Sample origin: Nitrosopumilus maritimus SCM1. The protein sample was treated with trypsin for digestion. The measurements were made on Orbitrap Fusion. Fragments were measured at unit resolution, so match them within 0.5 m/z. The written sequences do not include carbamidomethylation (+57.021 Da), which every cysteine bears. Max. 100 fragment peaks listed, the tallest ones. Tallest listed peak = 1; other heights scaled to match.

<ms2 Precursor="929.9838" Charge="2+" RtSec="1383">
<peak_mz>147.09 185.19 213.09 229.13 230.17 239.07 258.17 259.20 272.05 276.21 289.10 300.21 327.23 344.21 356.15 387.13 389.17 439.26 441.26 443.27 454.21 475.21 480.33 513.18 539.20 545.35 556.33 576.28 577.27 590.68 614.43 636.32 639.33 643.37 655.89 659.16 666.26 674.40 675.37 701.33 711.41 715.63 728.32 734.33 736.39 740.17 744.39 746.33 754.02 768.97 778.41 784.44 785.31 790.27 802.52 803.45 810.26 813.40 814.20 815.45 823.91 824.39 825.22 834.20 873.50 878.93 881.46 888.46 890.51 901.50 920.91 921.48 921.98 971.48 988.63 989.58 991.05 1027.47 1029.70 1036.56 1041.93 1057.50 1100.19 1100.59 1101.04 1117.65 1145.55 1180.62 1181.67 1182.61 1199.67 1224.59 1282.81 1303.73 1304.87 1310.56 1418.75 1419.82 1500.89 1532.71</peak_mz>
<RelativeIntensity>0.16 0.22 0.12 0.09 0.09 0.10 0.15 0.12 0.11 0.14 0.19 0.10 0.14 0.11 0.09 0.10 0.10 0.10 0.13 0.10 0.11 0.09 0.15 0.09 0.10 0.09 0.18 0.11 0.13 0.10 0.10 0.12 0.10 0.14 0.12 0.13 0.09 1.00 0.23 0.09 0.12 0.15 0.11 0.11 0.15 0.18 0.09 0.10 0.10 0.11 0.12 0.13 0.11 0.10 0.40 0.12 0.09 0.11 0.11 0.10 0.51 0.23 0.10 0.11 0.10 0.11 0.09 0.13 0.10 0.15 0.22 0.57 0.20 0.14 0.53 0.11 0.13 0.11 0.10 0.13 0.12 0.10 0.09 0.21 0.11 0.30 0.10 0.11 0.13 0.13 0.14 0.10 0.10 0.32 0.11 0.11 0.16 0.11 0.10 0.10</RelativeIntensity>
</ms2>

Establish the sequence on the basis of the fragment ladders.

Neutral precursor mass: 1857.953 Da, from m/z 929.9838 at charge 2+.

Stepping through the y ions from the C-terminus, beginning from water plus a proton (19.018):
y1 147.09: +128.07 = K/Q
y2 276.21: +129.12 = E
y(n) 577.27: +301.06 = a mass that would fit D + W
y(n) 674.40: +97.13 = P
y(n) 802.52: +128.12 = K/Q
y(n) 901.50: +98.98 = V
y(n) 988.63: +87.13 = S
y(n) 1117.65: +129.02 = E
y(n) 1303.73: +186.08 = W
y(n) 1418.75: +115.02 = D
y(n) 1532.71: +113.96 = N
From the last y ion to the whole peptide (MH+): 326.25 = tentatively Y + Y

b fragments, read from the N-terminus, starting with one proton (1.007):
b2 213.09: +212.08 = a mass that would fit D + P, or L/I + V
b3 327.23: +114.14 = N
b4 441.26: +114.03 = N
b5 556.33: +115.07 = D
b(n) 1057.50: +501.17 = a gap that this step does not resolve
b(n) 1282.81: +225.31 = a mass that would fit K/Q + P

Sequence with mass gaps: [212.08]NNDWESV(K/Q)P[301.06]E(K/Q).

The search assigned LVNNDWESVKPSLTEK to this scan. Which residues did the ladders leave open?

212.08 = LV (calculated 212.152)
301.06 = SLT (calculated 301.164)
Whole peptide: calculated 1857.947 Da, measured 1857.953.

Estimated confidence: firm
Explained peaks:
- y1, 147.09
- a2, 185.19
- b2, 213.09
- y2-18, 258.17
- y2, 276.21
- b3, 327.23
- b4, 441.26
- b5-17, 539.20
- b5, 556.33
- y5, 577.27
- y6, 674.40
- y6 isotope, 675.37
- y7-18, 784.44
- y7, 802.52
- y7 isotope, 803.45
- y14^2, 823.91
- y15^2, 873.50
- y8, 901.50
- precursor-18^2, 920.91
- y9, 988.63
- y9 isotope, 989.58
- b9, 1057.50
- y10-17, 1100.59
- y10, 1117.65
- b11, 1282.81
- y11, 1303.73
- y11 isotope, 1304.87
- y12, 1418.75
- y12 isotope, 1419.82
- y13, 1532.71